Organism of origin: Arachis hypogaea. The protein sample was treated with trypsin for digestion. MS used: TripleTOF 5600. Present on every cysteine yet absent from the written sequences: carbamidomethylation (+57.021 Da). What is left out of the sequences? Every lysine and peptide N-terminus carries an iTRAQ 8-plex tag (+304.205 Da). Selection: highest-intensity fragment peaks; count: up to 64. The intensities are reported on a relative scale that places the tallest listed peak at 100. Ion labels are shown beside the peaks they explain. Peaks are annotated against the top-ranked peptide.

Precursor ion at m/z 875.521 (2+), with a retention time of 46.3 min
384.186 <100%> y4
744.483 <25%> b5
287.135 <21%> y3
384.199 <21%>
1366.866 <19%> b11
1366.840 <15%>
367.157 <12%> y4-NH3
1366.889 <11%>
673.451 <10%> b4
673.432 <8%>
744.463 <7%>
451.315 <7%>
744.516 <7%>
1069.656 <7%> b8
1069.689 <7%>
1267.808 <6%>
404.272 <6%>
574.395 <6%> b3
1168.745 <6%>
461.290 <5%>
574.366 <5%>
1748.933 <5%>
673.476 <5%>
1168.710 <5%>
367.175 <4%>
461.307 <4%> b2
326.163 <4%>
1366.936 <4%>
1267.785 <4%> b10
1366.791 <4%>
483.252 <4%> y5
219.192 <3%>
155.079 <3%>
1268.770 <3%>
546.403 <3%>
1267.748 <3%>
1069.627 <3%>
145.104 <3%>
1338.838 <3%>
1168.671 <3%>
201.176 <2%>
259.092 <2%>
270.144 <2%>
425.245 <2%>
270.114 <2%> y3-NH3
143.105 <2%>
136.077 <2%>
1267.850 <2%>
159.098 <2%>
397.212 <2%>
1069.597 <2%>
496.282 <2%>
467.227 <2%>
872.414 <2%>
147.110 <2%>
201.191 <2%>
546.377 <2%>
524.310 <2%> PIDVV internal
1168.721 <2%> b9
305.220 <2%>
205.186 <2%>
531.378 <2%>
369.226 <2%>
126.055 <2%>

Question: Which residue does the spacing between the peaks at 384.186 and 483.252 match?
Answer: Delta = 99.066; match: valine (V) (residue mass 99.068).

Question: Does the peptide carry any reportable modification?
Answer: No modification to report.

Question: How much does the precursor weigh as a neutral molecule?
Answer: 1749.027 Da, the result of (m/z minus 1.00728) times 2.

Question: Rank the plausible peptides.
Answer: VGLVAPIDVVVPPGN
Conf.: 0.99

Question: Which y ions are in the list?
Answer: y3, y4 and y5.